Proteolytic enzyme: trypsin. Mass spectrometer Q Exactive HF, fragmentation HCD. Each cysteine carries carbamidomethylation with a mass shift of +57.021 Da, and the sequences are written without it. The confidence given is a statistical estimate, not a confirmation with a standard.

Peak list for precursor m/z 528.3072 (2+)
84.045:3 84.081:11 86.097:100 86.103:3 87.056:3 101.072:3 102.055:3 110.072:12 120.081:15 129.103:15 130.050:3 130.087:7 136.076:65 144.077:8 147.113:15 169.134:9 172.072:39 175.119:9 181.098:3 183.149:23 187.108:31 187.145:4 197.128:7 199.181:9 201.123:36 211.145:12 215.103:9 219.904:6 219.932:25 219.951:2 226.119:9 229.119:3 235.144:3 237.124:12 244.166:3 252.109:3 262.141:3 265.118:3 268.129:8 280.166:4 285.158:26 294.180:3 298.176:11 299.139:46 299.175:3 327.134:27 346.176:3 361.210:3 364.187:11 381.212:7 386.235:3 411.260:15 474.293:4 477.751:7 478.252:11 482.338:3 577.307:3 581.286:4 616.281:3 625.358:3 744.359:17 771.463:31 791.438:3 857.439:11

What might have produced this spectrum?
1. NGIPTVLVDK: 0.99

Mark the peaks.
84.081 [immonium K-NH3]; 86.097 [immonium L/I]; 87.056 [a1]; 129.103 [y1-H2O]; 130.087 [y1-NH3]; 144.077 [a2]; 147.113 [y1]; 172.072 [b2]; 262.141 [y2]; 268.129 [b3-NH3]; 280.166 [PTV-H2O internal]; 285.158 [b3]; 298.176 [PTV internal]; 361.210 [y3]; 386.235 [y7^2+]; 411.260 [IPTV internal]; 474.293 [y4]; 625.358 [PTVLVD internal]; 771.463 [y7]

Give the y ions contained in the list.
y1, y2, y3, y4 and y7.

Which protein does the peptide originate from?
Unextended protein (uex, A0A0B7P9G0), residues 72 to 81 (shared; other genes: 2).

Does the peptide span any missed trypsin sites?
None present.

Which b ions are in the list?
b2 and b3.